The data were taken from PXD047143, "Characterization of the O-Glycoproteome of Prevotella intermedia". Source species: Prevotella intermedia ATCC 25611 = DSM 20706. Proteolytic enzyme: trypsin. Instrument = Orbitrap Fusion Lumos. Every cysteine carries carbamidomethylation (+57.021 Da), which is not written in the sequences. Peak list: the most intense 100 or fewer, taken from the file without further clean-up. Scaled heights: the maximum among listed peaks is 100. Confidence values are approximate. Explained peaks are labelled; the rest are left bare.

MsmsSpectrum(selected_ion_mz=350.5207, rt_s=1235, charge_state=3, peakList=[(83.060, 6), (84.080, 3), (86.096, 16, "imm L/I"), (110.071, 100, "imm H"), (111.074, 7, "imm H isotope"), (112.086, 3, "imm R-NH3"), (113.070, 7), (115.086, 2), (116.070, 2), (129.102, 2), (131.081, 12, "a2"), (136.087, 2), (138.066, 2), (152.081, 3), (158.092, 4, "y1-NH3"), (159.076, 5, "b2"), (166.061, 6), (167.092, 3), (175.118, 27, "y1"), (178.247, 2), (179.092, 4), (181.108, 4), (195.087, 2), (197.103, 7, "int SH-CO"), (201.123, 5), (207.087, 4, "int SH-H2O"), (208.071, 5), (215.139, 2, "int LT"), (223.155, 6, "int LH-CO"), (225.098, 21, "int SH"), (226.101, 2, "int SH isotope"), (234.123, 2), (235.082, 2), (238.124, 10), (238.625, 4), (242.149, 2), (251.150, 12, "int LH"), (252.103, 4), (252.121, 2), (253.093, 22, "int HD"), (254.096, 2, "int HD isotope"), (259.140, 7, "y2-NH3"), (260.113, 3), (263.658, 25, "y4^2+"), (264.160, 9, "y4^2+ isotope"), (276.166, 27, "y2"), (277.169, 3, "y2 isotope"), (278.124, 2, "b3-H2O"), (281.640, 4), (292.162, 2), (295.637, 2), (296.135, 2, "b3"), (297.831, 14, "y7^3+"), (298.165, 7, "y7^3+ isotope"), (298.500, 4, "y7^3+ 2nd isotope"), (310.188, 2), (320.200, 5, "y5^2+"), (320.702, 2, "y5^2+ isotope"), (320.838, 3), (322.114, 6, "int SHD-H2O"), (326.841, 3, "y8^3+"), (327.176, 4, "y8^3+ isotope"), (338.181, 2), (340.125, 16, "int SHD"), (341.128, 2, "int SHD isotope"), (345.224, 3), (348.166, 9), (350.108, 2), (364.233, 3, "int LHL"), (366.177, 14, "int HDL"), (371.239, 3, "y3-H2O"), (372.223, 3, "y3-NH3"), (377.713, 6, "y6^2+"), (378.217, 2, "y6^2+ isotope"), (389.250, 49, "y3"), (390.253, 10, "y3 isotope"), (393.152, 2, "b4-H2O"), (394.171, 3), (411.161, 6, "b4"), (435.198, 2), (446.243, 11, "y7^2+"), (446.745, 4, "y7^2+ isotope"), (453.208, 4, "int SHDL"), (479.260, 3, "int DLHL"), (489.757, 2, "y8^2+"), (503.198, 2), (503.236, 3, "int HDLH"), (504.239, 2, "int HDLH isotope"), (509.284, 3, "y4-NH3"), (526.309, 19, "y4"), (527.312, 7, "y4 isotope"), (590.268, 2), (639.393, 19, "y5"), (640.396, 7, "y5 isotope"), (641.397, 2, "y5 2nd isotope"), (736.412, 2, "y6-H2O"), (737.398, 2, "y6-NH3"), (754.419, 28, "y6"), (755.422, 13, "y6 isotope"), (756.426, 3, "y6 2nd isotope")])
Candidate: ASHDLHLTR (confidence 99%)
Elemental formula: C44H72N16O14
Calculated mass: 1048.5414 Da
Bond coverage: 8 of 8
Source protein: Elongation factor G (fusA, A0A0S3UJJ2)
Residues: 2-10
Organism: Prevotella intermedia